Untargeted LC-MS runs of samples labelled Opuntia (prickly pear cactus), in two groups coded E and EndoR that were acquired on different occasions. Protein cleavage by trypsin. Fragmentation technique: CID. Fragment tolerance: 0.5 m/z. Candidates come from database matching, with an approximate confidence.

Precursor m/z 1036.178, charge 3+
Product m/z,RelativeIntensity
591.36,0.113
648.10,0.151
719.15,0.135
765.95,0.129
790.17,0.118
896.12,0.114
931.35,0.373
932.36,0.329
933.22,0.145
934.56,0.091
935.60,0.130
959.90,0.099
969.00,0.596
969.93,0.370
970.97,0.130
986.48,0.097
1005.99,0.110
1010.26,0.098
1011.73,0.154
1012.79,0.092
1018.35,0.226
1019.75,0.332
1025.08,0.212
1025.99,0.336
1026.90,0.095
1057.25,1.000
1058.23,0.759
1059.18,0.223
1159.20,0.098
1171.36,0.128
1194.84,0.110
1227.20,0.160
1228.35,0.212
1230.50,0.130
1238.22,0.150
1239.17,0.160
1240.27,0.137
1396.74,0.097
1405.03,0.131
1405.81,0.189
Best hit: FFPNEMPDFIPETAATAGIPAVAAGDSLTR (90%)
Modified residues: none; Formula: C140H212N34O44S; Theoretical neutral mass: 3105.5117 Da; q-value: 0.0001; Precursor neutral mass: 3105.512 Da; Stretches of unproven order: F1-M6, P7-I10, P11-G18, P20-V22, G25-R30
Peaks accounted for: y6 648.10; y7 719.15; b6 765.95; y8 790.17; b17-18^2 931.35; y20^2 934.56; b18^2 969.00; b19^2 1025.08; y11 1057.25; y11 isotope 1058.23; b22^2 1159.20; y24^2 1171.36; b23^2 1194.84; b10 1238.22